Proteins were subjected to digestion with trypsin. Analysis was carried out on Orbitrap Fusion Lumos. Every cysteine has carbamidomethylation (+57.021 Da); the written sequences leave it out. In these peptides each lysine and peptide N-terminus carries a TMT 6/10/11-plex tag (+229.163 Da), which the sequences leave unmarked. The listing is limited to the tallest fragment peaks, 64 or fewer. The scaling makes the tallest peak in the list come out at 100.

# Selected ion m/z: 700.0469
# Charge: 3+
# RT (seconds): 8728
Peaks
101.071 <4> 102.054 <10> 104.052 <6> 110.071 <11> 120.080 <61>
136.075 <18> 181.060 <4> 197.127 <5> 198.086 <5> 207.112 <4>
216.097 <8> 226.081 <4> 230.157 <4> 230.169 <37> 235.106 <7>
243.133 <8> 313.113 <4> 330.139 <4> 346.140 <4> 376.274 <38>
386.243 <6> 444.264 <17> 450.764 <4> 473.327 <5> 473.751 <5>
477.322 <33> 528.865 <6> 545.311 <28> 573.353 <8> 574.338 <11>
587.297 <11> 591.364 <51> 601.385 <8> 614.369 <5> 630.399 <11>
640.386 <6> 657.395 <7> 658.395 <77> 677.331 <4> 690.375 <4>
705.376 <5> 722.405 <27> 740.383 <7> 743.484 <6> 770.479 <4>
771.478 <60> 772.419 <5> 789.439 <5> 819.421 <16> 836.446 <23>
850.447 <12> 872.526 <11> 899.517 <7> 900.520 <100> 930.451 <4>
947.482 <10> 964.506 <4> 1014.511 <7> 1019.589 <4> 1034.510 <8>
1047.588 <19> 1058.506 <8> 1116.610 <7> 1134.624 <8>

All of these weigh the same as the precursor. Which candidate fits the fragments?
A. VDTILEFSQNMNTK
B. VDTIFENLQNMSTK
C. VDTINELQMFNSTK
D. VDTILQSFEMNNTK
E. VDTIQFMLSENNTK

Option A, VDTILEFSQNMNTK. Matched b and y ion counts: 13 for A, 5 for B, 5 for C, 8 for D and 6 for E.

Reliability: 99%
Peak labels:
mz,ion
900.520,b6
658.395,b4
120.080,imm(F)
771.478,b5
591.364,y3
376.274,y1
230.169,intact tag
477.322,y2
545.311,b3
722.405,y4
836.446,y5
1047.588,b7
444.264,b2
819.421,y5-NH3
574.338,y3-NH3
630.399,a4
872.526,a6
102.054,imm(E)
947.482,y6-NH3
216.097,int SQ
573.353,y3-H2O
1134.624,b8
243.133,int LE
1034.510,y7-NH3
235.106,int FS
1116.610,b8-H2O
640.386,b4-H2O
743.484,a5
104.052,imm(M)
705.376,y4-NH3
473.751,y6-H2O^2
198.086,int SQ-H2O
964.506,y6
101.071,imm(Q)
1019.589,a7
207.112,int FS-CO
230.157,y2-H2O^2
330.139,int SQN